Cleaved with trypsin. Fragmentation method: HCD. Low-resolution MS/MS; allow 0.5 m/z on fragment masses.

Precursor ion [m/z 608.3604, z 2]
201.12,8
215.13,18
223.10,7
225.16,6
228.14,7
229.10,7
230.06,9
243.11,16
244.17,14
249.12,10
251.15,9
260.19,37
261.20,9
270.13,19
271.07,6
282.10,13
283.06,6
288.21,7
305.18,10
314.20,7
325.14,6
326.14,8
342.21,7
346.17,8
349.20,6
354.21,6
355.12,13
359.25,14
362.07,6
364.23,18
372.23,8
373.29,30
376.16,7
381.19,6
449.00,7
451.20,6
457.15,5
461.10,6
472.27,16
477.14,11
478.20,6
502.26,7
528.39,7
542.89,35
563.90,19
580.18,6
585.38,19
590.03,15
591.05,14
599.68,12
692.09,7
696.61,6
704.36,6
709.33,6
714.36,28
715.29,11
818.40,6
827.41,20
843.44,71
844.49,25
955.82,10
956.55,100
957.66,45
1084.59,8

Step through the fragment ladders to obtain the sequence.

The neutral mass of the precursor (m/z 608.3604, 2+) is 1214.706 Da.

In the y series, reading runs from the C-terminus and begins at water plus a proton (19.018):
y2 288.21: +269.19 = a gap that fits L/I + R (order open)
y3 359.25: +71.04 = A
y4 472.27: +113.02 = L/I
y5 585.38: +113.11 = L/I
y6 714.36: +128.98 = E
y7 843.44: +129.08 = E
y8 956.55: +113.11 = L/I
y9 1084.59: +128.04 = K/Q
Going from the last y ion to the whole peptide (MH+): 131.12 = M

b ions in order from the N-terminus, measured from a proton (1.007):
b2 260.19: +259.18 = a gap that fits C(+57.02) + V, or K/Q + M (order open)
b3 373.29: +113.10 = L/I
b4 502.26: +128.97 = E

These singly charged ions give only part of the sequence: M(K/Q)LEELLA{269.19}. L stands for leucine or isoleucine, which have the same mass.

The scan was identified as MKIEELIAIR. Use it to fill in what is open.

Gap 269.19 -> IR (269.185)
Whole peptide: calculated 1214.706 Da, measured 1214.706.

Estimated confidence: almost certain
Fragment matches: b2-NH3+ (243.11) | b2+ (260.19) | y2-H2O+ (270.13) | y2+ (288.21) | y3-NH3+ (342.21) | b3-H2O+ (355.12) | y3+ (359.25) | b3+ (373.29) | y4+ (472.27) | b4+ (502.26) | y9++ (542.89) | y5+ (585.38) | y6+ (714.36) | y6+ 13C (715.29) | y7+ (843.44) | y7+ 13C (844.49) | y8+ (956.55) | y8+ 13C (957.66) | y9+ (1084.59)